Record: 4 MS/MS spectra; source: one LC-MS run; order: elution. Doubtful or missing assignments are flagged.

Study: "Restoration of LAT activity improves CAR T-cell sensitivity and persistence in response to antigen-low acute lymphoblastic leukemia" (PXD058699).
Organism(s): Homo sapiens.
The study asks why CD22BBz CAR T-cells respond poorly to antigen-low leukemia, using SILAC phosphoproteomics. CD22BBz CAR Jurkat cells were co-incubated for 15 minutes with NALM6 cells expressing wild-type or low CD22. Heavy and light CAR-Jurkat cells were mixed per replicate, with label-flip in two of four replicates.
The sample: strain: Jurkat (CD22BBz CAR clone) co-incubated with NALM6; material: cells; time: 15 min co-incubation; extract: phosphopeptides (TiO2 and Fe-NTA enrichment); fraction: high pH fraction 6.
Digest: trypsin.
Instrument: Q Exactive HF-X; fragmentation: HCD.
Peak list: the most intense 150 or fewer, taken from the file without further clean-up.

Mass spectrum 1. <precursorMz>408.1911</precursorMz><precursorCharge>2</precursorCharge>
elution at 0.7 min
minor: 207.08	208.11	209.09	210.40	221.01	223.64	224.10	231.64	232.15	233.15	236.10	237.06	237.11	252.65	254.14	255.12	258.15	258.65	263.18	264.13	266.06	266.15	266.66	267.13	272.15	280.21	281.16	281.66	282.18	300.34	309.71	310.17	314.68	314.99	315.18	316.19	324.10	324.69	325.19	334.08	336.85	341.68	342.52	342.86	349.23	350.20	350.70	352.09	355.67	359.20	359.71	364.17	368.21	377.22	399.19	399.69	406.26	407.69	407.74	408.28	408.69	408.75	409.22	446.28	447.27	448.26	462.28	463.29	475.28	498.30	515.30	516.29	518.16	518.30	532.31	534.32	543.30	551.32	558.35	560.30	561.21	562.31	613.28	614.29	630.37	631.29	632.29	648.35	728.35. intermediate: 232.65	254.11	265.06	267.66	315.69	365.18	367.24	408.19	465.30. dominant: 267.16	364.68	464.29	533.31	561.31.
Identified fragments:
280.21	y2 +VR(+6)
367.24	y3 +S
464.29	y4 +P
232.65	y4^2
631.29	y5 +S(ph)
728.35	y6 +P
364.68	y6^2
352.09	b3 +SPS(ph)
263.18	y2-NH3
349.23	y3-H2O
446.28	y4-H2O
447.27	y4-NH3
223.64	y4-H2O^2
533.31	y5-H3PO4
613.28	y5-H2O
267.16	y5-H3PO4^2
630.37	y6-H3PO4
315.69	y6-H3PO4^2
355.67	y6-H2O^2
254.11	b3-H3PO4
334.08	b3-H2O
518.16	b5-H2O
324.10	a3
359.20	p-H3PO4^2
399.19	p-H2O^2
237.06	int PS(ph)-CO
265.06	int PS(ph)
233.15	y4^2 M+1
255.12	b3-H3PO4 M+1
266.06	int PS(ph) M+1
267.66	y5-H3PO4^2 M+1
316.19	y6-H3PO4^2 M+1
359.71	p-H3PO4^2 M+1
365.18	y6^2 M+1
399.69	p-H2O^2 M+1
465.30	y4 M+1
534.32	y5-H3PO4 M+1
614.29	y5-H2O M+1
632.29	y5 M+1
Peptide: SPS(ph)PSVR(+6) [98%]
Calculated mass: 814.3682 Da; Error: -0.6 ppm

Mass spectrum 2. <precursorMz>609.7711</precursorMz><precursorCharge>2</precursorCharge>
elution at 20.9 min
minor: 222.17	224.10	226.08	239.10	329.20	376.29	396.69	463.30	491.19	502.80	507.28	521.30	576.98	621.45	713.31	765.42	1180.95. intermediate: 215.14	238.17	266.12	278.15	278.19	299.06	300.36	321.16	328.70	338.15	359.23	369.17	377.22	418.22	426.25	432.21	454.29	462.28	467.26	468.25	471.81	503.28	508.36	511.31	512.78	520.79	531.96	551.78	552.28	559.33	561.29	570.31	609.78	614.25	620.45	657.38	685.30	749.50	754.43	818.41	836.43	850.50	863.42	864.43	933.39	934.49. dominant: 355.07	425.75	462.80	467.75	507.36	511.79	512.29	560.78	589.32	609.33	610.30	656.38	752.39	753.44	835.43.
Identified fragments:
222.17	y2 +AK(+4)
359.23	y3 +H
589.32	y5 +TE
752.39	y6 +Y
933.39	y7 +T(ph)
835.43	y7-H3PO4
418.22	y7-H3PO4^2
934.49	y8-H3PO4
467.75	y8-H3PO4^2
369.17	b4-H3PO4
560.78	p-H3PO4^2
338.15	int EHA
468.25	y8-H3PO4^2 M+1
561.29	p-H3PO4^2 M+1
836.43	y7-H3PO4 M+1
Peptide: DAVT(ph)YTEHAK(+4) [99%]
Calculated mass: 1217.5267 Da; Error: +0.7 ppm; Organism: Homo sapiens

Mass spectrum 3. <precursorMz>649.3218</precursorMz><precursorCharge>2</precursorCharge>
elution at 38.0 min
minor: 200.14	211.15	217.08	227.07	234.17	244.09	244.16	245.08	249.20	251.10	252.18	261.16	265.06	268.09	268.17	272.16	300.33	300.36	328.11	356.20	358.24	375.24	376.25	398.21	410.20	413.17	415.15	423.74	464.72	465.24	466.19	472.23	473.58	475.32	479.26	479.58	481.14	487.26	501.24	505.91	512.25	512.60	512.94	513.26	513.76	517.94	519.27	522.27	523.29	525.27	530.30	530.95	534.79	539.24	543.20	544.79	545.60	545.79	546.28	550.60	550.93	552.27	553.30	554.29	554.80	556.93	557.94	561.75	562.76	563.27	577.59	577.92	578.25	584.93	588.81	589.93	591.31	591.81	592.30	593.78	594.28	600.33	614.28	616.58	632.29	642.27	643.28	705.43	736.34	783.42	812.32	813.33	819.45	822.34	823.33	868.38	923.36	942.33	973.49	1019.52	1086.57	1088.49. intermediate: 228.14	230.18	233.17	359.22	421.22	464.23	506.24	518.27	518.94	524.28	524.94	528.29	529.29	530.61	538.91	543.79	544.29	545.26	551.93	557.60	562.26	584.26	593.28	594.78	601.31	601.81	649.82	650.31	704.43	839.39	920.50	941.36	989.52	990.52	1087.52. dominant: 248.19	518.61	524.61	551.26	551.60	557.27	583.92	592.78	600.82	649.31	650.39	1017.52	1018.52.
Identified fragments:
248.19	y2 +PK(+4)
376.25	y3 +Q
475.32	y4 +V
704.43	y6 +TQ
819.45	y7 +D
920.50	y8 +T
592.78	y10^2 +PS(ph)
211.15	b2 +IP
823.33	b7
230.18	y2-H2O
358.24	y3-H2O
359.22	y3-NH3
989.52	y9-H3PO4
1086.57	y10-H3PO4
543.79	y10-H3PO4^2
584.26	y10-NH3^2
600.33	p-H3PO4^2
249.20	y2 M+1
544.29	y10-H3PO4^2 M+1
544.79	y10-H3PO4^2 M+2
593.28	y10^2 M+1
593.78	y10^2 M+2
594.28	y10^2 M+3
705.43	y6 M+1
990.52	y9-H3PO4 M+1
Peptide: IPS(ph)TDTQVQPK(+4) [95%]
Calculated mass: 1296.6265 Da; Error: +2.0 ppm; Organism: Homo sapiens

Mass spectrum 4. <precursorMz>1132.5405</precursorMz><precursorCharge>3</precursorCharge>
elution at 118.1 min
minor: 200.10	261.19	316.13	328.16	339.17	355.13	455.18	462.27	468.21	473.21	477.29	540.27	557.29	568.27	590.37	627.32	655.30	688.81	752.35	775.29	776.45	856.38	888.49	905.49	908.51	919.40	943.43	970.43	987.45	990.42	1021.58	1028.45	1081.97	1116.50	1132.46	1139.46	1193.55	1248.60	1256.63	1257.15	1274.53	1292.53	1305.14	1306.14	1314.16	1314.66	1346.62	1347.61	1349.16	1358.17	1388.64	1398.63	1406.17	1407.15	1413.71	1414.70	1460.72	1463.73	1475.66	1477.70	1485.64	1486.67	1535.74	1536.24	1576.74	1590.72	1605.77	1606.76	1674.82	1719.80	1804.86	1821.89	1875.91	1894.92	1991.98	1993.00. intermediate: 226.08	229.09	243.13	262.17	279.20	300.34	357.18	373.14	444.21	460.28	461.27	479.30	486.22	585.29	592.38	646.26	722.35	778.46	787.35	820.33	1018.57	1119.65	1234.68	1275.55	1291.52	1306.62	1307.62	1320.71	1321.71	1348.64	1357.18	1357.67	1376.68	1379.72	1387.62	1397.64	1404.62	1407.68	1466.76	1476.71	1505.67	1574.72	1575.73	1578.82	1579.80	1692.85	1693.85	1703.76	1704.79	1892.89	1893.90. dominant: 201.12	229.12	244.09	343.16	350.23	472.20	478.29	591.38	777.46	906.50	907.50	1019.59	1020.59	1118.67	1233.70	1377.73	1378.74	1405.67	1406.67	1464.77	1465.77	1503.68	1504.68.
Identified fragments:
279.20	y2 +QK(+4)
350.23	y3 +A
478.29	y4 +Q
591.38	y5 +L
777.46	y6 +W
906.50	y7 +E
1019.59	y8 +L
1118.67	y9 +V
1233.70	y10 +D
1320.71	y11 +S
1377.73	y12 +G
1464.77	y13 +S
1578.82	y14 +N
1692.85	y15 +N
1821.89	y16 +E
1991.98	y18 +VA
1305.14	y23^2
229.12	b2 +VE
343.16	b3 +N
472.20	b4 +E
585.29	b5 +L
787.35	b7 +SD
1291.52	b11
646.26	b11^2
1404.62	b12 +I
1503.68	b13 +V
752.35	b13^2
1574.72	b14 +A
1703.76	b15 +E
1081.97	b20^2
261.19	y2-H2O
262.17	y2-NH3
460.28	y4-H2O
461.27	y4-NH3
888.49	y7-H2O
1674.82	y15-H2O
1804.86	y16-NH3
1875.91	y17-NH3
1357.18	y25-H3PO4^2
1397.64	y25-NH3^2
1413.71	y26-H3PO4^2
455.18	b4-NH3
568.27	b5-NH3
655.30	b6-NH3
856.38	b8-H3PO4
1193.55	b11-H3PO4
1306.62	b12-H3PO4
1485.64	b13-H2O
1486.67	b13-NH3
1476.71	b14-H3PO4
1605.77	b15-H3PO4
1719.80	b16-H3PO4
201.12	a2
444.21	a4
557.29	a5
200.10	int QA
226.08	int EN-H2O
229.09	int NN
243.13	int EL
244.09	int EN
316.13	int EW
328.16	int QAQ
339.17	int NEL-H2O
357.18	int NEL
373.14	int ENE
486.22	int ENEL
462.27	y4-NH3 M+1
473.21	b4 M+1
479.30	y4 M+1
592.38	y5 M+1
778.46	y6 M+1
907.50	y7 M+1
908.51	y7 M+2
1020.59	y8 M+1
1021.58	y8 M+2
1307.62	b12-H3PO4 M+1
1321.71	y11 M+1
1378.74	y12 M+1
1465.77	y13 M+1
1504.68	b13 M+1
1505.67	b13 M+2
1575.73	b14 M+1
1576.74	b14 M+2
1693.85	y15 M+1
1993.00	y18 M+1
Peptide: VENELSDS(ph)VTHIVAENNSGSDVLEWLQAQK(+4) [75%]; else VENELSDSVT(ph)HIVAENNSGSDVLEWLQAQK(+4) [20%]
These differ only in where the modification sits.
Organism: Homo sapiens